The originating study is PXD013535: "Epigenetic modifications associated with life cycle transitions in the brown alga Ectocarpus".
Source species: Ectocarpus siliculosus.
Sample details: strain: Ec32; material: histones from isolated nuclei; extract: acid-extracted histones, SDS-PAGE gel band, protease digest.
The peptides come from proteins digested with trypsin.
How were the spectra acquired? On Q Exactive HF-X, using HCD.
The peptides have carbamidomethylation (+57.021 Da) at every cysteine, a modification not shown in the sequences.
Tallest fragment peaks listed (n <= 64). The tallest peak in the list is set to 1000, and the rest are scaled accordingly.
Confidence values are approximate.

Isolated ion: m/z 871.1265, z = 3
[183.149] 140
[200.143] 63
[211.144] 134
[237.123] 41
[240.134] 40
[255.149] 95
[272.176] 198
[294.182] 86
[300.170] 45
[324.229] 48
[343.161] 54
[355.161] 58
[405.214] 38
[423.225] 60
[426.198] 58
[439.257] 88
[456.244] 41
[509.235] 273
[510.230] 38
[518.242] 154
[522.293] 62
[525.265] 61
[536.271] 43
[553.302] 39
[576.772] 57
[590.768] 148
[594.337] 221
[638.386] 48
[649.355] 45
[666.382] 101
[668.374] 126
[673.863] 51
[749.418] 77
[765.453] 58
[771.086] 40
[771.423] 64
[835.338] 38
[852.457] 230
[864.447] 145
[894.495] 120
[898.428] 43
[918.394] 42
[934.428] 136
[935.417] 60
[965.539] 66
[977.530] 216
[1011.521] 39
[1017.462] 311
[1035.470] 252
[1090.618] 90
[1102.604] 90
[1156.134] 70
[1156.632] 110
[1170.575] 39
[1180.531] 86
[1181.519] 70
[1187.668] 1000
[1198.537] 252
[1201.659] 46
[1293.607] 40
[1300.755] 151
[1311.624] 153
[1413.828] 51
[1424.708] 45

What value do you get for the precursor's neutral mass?
Neutral mass = 3 × (m/z − 1.00728) = 2610.358 Da.

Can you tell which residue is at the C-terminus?
K, lysine.

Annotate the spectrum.
* 183.149 = int. IP-CO
* 211.144 = int. IP
* 294.182 = y2
* 324.229 = int. IIP
* 343.161 = int. LDN
* 405.214 = y3-H2O
* 423.225 = y3
* 439.257 = int. PLLD
* 456.244 = int. LLDN
* 522.293 = y4
* 553.302 = int. PLLDN
* 594.337 = y10++
* 666.382 = int. PLLDNL
* 749.418 = y6
* 864.447 = y7
* 894.495 = y15-H2O++
* 934.428 = b10
* 977.530 = y8
* 1017.462 = b11-H2O
* 1035.470 = b11
* 1090.618 = y9
* 1180.531 = b12-H2O
* 1181.519 = b12-NH3
* 1187.668 = y10
* 1198.537 = b12
* 1293.607 = b13-H2O
* 1300.755 = y11
* 1311.624 = b13
* 1413.828 = y12
* 1424.708 = b14

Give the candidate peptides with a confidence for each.
VPYSASGSGQTYIIPLLDNLVEFK, 0.99
Probable second peptide in the scan: WLPAADAVLEMIVVHLPSPPQAQK, charge 3, m/z 870.81; its peaks: b2 300.170, y6 668.374, y8 852.457, y9 965.539, y10 1102.604